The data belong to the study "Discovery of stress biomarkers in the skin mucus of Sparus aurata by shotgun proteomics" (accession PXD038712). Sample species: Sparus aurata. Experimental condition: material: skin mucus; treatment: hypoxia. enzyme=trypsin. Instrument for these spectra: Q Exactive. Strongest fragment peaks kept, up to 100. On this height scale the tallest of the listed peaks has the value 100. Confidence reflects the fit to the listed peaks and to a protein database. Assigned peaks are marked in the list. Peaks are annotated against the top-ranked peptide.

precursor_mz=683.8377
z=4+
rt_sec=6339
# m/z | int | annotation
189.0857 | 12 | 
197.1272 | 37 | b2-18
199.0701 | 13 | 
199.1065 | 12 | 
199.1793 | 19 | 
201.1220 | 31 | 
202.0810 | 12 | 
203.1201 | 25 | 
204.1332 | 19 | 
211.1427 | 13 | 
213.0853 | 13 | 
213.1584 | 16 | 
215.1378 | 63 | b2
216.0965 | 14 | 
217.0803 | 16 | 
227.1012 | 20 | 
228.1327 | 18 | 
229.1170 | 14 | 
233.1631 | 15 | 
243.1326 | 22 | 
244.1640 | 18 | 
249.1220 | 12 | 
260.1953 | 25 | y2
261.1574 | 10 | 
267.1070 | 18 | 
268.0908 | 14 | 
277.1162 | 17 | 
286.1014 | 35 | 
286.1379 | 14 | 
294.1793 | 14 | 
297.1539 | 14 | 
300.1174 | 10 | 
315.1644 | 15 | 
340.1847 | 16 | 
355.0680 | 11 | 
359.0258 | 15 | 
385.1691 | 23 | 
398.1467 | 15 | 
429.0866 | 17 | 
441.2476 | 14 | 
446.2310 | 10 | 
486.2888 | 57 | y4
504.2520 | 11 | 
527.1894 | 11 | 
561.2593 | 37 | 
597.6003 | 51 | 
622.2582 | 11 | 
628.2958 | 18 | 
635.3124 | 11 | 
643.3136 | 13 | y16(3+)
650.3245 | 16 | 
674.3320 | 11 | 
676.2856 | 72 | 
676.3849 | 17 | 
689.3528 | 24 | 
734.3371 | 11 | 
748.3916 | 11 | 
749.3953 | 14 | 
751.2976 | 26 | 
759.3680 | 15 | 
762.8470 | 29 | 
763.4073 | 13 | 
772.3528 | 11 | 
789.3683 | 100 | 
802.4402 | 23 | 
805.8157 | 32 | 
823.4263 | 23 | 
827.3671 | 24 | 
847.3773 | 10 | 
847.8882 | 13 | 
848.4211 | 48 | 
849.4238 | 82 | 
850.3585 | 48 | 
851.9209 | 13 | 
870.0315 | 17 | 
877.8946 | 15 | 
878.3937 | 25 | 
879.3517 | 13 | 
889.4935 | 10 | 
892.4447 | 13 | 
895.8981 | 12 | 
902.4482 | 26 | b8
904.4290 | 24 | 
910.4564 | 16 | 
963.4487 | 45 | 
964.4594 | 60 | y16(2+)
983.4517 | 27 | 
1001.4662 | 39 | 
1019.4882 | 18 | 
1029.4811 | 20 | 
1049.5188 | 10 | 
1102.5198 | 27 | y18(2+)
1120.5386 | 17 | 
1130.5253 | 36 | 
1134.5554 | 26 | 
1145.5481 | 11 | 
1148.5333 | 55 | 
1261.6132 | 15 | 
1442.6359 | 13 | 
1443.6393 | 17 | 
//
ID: ITNSLFEPELYKSEHEVDDPELK [probable]
Modified residues: none; Calculated mass: 2731.3229 Da; Precursor mass error: -0.4 ppm; Explained intensity: 14%; Bonds covered: 6 of 22; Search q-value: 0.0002; Organism: Sparus aurata; Neutral mass: 2731.322 Da; Stretches of unproven order: I1-T2, N3-L5, F6-E7, E9-D19, P20-E21, L22-K23